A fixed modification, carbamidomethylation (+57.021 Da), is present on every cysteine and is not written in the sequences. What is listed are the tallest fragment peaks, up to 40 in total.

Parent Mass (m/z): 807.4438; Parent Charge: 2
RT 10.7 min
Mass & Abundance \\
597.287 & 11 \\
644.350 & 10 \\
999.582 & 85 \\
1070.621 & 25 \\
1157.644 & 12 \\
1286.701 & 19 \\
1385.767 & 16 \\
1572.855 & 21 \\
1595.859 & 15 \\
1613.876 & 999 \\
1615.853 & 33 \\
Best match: DLVESAPAALKEGVSK
Conf.: 0.90
Molecular formula: C70H120N18O25
Precursor mass error: +3.6 ppm
Cleavages seen: 5 of 15
Taxon: Escherichia coli
Observed mass: 1612.873 Da
Order not shown by the fragments: D1-L2, P7-K16
Assignments: 597.287 -> b6-H2O, 999.582 -> y10, 1070.621 -> y11, 1157.644 -> y12, 1286.701 -> y13, 1385.767 -> y14, 1613.876 -> precursor

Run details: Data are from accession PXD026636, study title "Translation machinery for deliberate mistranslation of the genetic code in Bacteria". Sample origin: Escherichia coli. The study examines whether an unusual prolyl-tRNA synthetase isoform (ProRSx) and its tRNA (tRNAProA), found mainly in plant-pathogenic Streptomyces, let cells read GCU alanine codons as proline. A GFP-mCherry reporter protein was purified from Escherichia coli and analysed by mass spectrometry to detect Ala→Pro substitutions. Experimental condition: material: affinity-purified GFP-mCherry reporter protein; extract: trypsin and chymotrypsin digest. The protease here was trypsin. What were the spectra measured on? timsTOF Pro.